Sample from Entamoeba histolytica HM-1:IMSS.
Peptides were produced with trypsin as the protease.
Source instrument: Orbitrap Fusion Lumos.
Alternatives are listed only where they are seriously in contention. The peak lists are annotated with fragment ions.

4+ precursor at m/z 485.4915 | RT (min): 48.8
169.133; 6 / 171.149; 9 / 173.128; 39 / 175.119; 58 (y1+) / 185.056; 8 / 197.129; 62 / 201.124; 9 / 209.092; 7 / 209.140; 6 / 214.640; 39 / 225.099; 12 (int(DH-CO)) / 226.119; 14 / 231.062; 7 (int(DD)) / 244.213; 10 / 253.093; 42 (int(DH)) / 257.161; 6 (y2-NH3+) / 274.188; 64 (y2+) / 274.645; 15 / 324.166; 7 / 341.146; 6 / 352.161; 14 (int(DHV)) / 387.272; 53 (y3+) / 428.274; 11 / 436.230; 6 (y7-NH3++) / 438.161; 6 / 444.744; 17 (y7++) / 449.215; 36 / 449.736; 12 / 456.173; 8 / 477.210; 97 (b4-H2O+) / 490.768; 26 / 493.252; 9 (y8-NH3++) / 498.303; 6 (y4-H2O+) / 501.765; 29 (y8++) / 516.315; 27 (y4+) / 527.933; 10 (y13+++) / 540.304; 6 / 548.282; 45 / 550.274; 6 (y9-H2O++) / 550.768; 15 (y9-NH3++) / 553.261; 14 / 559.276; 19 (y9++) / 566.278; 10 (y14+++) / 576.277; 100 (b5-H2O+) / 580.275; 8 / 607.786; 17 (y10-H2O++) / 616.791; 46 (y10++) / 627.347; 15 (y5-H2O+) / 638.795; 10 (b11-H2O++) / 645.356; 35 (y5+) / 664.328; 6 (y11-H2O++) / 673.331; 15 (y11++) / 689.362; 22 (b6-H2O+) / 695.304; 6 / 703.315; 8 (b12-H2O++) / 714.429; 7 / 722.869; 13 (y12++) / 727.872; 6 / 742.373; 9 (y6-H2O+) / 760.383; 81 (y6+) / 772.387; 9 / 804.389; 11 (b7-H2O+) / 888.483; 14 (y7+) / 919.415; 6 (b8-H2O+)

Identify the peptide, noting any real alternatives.
EIDHVLDDNKDEELVR
Posterior probability: 99%

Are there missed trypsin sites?
1 found, after K10.

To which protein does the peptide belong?
Uncharacterized protein (EHI_068510, C4LU42), residues 428 to 443.